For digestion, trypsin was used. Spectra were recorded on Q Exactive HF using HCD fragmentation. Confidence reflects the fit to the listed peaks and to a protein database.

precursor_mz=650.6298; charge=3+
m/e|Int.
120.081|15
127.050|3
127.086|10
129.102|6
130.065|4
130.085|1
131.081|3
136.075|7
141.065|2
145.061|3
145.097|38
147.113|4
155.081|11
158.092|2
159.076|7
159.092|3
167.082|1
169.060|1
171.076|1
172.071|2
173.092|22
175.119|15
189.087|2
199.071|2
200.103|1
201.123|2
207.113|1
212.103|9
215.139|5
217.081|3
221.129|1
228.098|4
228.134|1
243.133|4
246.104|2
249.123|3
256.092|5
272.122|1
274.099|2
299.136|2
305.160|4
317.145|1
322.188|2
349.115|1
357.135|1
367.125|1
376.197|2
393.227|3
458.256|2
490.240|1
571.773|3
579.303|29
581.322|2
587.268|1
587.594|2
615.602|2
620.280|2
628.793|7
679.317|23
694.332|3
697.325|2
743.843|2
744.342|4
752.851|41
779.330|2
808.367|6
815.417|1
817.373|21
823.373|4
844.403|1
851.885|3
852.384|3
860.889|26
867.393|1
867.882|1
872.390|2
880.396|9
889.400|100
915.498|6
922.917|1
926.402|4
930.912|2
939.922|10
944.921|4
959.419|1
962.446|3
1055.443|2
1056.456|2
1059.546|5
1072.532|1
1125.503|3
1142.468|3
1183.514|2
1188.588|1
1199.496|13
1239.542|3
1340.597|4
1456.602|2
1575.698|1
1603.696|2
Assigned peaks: y14^2+ 889.40, y11^2+ 752.85, a2 145.10, y4 579.30, y13^2+ 860.89, y10^2+ 679.32, b2 173.09, y12^2+ 817.37, y1 175.12, imm. F 120.08, b2-H2O 155.08, y15^2+ 939.92, y14-H2O^2+ 880.40, b3-H2O 212.10, imm. Y 136.08, internal TG 159.08, y12-H2O^2+ 808.37, y11-NH3^2+ 744.34, y6 823.37, y2-NH3 305.16, y10-NH3 1340.60, y5 694.33, internal TG-CO 131.08, internal GS 145.06, y13-NH3^2+ 852.38, y8^2+ 571.77, internal SE 217.08, y7-NH3 962.45, y3 393.23, imm. W 159.09, y8-NH3 1125.50, internal FT 249.12, internal GS-H2O 127.05, y13-H2O^2+ 851.89, y15-H2O^2+ 930.91, y2 322.19, y1-NH3 158.09, y11-H2O^2+ 743.84, internal SE-CO 189.09, internal SE-H2O 199.07, b13^2+ 779.33, internal TG-H2O 141.07, b4-H2O 299.14, y9-NH3^2+ 620.28, y3-NH3 376.20, y7^2+ 490.24, internal FT-CO 221.13, b4 317.15
Assignment: ATGSEFTNYREDWAFR (99%)
Modifications: none | Calculated monoisotopic mass: 1948.8704 Da | Precursor mass error: -1.4 ppm | Intensity explained: 77% | Bonds covered: 14 of 15 | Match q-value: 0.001